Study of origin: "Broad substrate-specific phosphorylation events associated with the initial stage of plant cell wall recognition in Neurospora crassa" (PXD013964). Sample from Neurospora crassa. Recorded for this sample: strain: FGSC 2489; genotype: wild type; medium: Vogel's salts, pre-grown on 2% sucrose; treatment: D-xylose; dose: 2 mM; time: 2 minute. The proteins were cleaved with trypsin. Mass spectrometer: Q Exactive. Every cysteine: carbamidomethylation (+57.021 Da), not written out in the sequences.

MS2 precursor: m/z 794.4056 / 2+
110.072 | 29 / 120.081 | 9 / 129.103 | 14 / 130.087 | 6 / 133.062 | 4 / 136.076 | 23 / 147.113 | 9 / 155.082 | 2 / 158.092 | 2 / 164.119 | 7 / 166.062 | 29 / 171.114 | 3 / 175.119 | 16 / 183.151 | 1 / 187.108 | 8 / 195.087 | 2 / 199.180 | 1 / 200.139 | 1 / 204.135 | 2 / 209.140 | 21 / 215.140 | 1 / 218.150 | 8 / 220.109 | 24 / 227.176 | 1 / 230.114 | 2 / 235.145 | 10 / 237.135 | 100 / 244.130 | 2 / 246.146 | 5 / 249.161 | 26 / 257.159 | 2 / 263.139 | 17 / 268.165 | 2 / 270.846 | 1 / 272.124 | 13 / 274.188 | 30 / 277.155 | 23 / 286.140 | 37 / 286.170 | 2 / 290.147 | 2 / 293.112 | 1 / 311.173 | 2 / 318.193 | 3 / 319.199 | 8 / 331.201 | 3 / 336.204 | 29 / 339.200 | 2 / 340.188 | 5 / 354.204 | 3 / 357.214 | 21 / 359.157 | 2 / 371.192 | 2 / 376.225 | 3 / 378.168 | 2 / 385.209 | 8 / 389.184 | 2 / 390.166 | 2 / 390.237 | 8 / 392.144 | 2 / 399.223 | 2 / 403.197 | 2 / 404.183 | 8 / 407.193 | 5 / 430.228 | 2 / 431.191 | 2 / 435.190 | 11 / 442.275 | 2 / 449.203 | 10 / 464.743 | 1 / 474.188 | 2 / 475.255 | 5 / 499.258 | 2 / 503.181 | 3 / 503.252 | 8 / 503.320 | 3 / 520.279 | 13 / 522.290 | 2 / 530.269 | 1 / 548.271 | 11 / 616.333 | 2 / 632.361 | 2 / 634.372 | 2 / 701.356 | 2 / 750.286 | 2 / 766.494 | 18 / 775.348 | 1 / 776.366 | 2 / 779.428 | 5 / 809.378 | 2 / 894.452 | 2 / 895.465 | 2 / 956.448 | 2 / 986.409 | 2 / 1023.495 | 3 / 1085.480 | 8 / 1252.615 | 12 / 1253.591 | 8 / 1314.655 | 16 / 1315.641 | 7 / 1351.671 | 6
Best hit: VHVTQEDFELATAK
Confidence: 0.99
Modified residues: none
Calculated mass: 1586.7940 Da
Error: +1.6 ppm
Share of listed intensity explained: 40%
Bonds covered: 11 of 13
Protein match: 26S proteasome regulatory subunit 8 homolog (NCU05363, Q1K8L2)
Protein positions: 359-372
Order taken from the database: V1-H2, T4-Q5
Fragment matches: 237.135 b2, 110.072 immonium H, 336.204 b3, 209.140 a2, 357.214 int LATA, 129.103 y1-H2O, 1252.615 y11, 147.113 y1, 120.081 immonium F, 319.199 y3, 218.150 y2, 1085.480 b9, 390.237 y4, 503.252 y9-H2O²⁺, 1351.671 y12, 130.087 y1-NH3, 779.428 y7, 503.320 y5, 1023.495 y9, 318.193 b3-H2O, 392.144 int EDF, 244.130 int ATA, 956.448 b8, 809.378 b7, 632.361 y6, 894.452 y8, 359.157 int TQE, 200.139 y2-H2O